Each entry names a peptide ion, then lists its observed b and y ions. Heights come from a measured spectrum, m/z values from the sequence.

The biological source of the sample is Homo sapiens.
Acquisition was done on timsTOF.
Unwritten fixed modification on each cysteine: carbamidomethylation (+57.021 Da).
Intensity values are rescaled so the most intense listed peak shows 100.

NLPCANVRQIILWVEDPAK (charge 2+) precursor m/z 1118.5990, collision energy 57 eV
315.203 68 y3
559.272 48 y5
670.298 69 b6
769.366 41 b7
925.467 100 b8
1183.672 52 y10
1311.731 39 y11

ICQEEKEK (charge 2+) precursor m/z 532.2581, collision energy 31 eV
274.122 42 b2
404.250 21 y3
533.293 37 y4
662.336 54 y5
790.394 100 y6
950.425 33 y7

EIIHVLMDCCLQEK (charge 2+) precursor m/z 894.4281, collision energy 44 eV
243.134 29 b2
404.214 40 y3
493.277 100 b4
592.345 43 b5
677.329 24 y5
705.429 57 b6
836.470 36 b7
837.359 24 y6
951.497 69 b8
952.386 38 y7
1083.427 13 y8
1196.511 26 y9
1295.579 44 y10
1432.638 21 y11

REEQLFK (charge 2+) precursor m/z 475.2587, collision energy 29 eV
286.151 23 b2
294.181 54 y2
407.265 32 y3
415.194 58 b3
543.252 100 b4
656.336 89 b5
664.366 32 y5
793.409 10 y6
803.405 52 b6

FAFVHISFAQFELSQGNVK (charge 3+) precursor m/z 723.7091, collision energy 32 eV
417.246 43 y4
475.250 77 b8^2
511.269 72 y9^2
545.304 54 y5
575.299 54 y10^2
602.309 38 b5
632.336 60 y6
712.854 69 b12^2
715.393 51 b6
745.420 42 y7
784.409 28 y14^2
874.463 100 y8
1020.530 33 b9
1021.531 35 y9
1148.589 34 b10
1424.700 12 b12

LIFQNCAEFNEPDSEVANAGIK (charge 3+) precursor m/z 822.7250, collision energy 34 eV
550.783 78 y11^2
616.345 66 b5
672.404 29 y7
776.376 88 b6
1003.505 33 y10
1100.558 52 y11
1123.524 12 b9
1237.567 100 b10

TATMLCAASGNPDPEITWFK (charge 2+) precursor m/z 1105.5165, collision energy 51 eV
405.180 100 b4
581.308 55 y4
749.332 70 b7
907.401 71 b9
920.488 41 y7
1461.701 94 y13

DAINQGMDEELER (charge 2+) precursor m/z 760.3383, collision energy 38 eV
300.155 59 b3
304.162 71 y2
414.198 65 b4
417.246 80 y3
542.257 25 b5
546.288 45 y4
675.331 47 y5
730.319 8 b7
790.358 58 y6
921.398 75 y7
974.388 23 b9
978.420 100 y8
1106.478 48 y9
1220.521 50 y10

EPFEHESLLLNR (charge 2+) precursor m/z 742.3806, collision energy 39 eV
289.162 51 y2
503.214 43 b4
515.330 55 y4
628.414 16 y5
640.273 20 b5
715.446 100 y6
769.315 8 b6
844.489 67 y7
856.347 34 b7
981.548 37 y8
1257.659 9 y10

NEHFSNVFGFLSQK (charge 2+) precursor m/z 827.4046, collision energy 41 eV
362.203 94 y3
381.152 49 b3
475.287 100 y4
528.220 32 b4
615.252 44 b5
622.356 36 y5
679.377 31 y6
729.295 38 b6
826.446 21 y7
828.363 29 b7
925.514 27 y8
975.432 41 b8
1032.453 46 b9
1039.557 14 y9
1126.589 39 y10
1179.522 49 b10
1273.658 14 y11
1292.606 14 b11
1379.638 24 b12

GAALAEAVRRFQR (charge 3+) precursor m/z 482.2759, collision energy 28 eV
513.267 53 b6
531.302 51 y8^2
566.820 40 y9^2
606.347 55 y4
623.362 100 y10^2
1061.596 10 y8